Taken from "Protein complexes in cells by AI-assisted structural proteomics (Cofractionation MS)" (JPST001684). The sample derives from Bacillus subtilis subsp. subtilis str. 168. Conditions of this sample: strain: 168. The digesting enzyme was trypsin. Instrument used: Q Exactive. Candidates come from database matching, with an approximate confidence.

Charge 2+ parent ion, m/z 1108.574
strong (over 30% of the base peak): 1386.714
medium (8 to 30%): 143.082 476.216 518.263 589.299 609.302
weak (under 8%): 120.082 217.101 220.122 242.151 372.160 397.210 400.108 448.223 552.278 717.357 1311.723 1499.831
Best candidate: AAADFLQIPLYQYLGGFNSK (90%)
Mods: none; Calculated mass: 2215.1314 Da; Bonds covered: 7 of 19; Protein match: Enolase (eno, P37869); Protein's organism: Bacillus subtilis
Fragment matches: {"imm. F": 120.08, "b2": 143.08, "int. LQ": 242.15, "a5": 448.22, "b5": 476.22, "y5": 552.28, "b6": 589.30, "y6": 609.30, "b7": 717.36, "y12": 1386.71}